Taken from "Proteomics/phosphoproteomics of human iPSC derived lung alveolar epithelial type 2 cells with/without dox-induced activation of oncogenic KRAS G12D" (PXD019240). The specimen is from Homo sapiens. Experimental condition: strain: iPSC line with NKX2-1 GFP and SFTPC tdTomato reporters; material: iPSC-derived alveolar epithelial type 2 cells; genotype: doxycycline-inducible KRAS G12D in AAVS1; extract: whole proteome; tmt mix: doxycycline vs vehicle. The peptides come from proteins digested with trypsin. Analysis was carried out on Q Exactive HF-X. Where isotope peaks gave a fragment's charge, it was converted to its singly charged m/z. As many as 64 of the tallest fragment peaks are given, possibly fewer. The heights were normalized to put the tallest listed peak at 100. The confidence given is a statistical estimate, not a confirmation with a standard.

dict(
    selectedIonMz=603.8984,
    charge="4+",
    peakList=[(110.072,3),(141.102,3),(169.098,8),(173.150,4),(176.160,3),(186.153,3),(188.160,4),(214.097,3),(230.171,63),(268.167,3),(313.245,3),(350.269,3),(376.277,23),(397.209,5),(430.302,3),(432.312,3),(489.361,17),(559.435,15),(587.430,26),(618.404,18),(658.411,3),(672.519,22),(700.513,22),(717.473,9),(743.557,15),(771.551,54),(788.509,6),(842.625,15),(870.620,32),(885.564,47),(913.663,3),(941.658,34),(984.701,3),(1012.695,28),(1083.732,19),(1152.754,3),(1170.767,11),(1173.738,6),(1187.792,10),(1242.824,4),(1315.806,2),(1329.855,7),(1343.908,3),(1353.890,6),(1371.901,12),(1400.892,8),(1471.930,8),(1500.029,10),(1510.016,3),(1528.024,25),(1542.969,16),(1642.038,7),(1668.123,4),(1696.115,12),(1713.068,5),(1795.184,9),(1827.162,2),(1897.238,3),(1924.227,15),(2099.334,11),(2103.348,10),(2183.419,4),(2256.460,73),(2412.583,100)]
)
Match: (+229.16)-K(+229.16)IAVAAASK(+229.16)PAVEIK(+229.16)
Assignment confidence: 0.99
Molecular formula: C100[13C]16H202N22[15N]4O27
Bonds covered: 14 of 14
Protein: Cellular retinoic acid-binding protein 2 (CRABP2, P29373)
Location: 31-45
Organism: Homo sapiens
Precursor neutral mass: 2411.564 Da
Residues whose order the peaks leave open: none
Fragment assignments: 376.277 (y(1)) | 489.361 (y(2)) | 618.404 (y(3)) | 717.473 (y(4)) | 788.509 (y(5)) | 885.564 (y(6)) | 1242.824 (y(7)) | 1329.855 (y(8)) | 1400.892 (y(9)) | 1471.930 (y(10)) | 1542.969 (y(11)) | 1642.038 (y(12)) | 1713.068 (y(13)) | 587.430 (b(1)) | 700.513 (b(2)) | 771.551 (b(3)) | 870.620 (b(4)) | 941.658 (b(5)) | 1012.695 (b(6)) | 1083.732 (b(7)) | 1170.767 (b(8)) | 1528.024 (b(9)) | 1696.115 (b(11)) | 1795.184 (b(12)) | 1924.227 (b(13)) | 1152.754 (b(8)-H2O) | 1510.016 (b(9)-H2O) | 559.435 (a(1)) | 672.519 (a(2)) | 743.557 (a(3)) | 842.625 (a(4)) | 913.663 (a(5)) | 984.701 (a(6)) | 1500.029 (a(9)) | 1668.123 (a(11)) | 2412.583 (p) | 141.102 (internal PA-CO) | 169.098 (internal PA) | 268.167 (internal PAV) | 397.209 (internal PAVE) | 230.171 (cleaved tag)